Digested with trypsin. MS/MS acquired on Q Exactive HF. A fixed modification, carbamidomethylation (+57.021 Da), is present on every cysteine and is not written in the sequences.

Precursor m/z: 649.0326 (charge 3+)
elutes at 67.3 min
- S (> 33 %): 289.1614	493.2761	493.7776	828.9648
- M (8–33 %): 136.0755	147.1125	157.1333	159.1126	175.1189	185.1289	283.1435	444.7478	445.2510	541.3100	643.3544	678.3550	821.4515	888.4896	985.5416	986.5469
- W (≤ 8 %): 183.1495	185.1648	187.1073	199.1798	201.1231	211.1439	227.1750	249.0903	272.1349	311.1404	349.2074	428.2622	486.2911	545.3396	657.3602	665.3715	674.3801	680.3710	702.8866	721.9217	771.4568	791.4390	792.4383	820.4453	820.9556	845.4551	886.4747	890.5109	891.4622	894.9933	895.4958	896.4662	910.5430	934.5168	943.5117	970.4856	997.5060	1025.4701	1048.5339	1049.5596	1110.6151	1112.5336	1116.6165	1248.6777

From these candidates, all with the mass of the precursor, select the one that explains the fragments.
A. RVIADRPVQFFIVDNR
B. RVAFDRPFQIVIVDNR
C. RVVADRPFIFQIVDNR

Which one? C, RVVADRPFIFQIVDNR. Counting the matched b and y ions gives 8 for A, 8 for B and 13 for C.

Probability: 99%
Ions assigned: {"175.1189": "y1", "289.1614": "y2", "891.4622": "y7", "1248.6777": "y10", "702.8866": "y11(2+)", "845.4551": "y14(2+)", "894.9933": "y15(2+)", "541.3100": "b5", "349.2074": "b6(2+)", "665.3715": "b11(2+)", "721.9217": "b12(2+)", "771.4568": "b13(2+)", "828.9648": "b14(2+)", "272.1349": "y2-NH3", "986.5469": "y8-H2O", "493.7776": "y8-H2O(2+)", "886.4747": "y15-NH3(2+)", "680.3710": "b6-NH3", "820.4453": "b14-NH3(2+)", "643.3544": "p-NH3(3+)", "895.4958": "y15(2+) iso1"}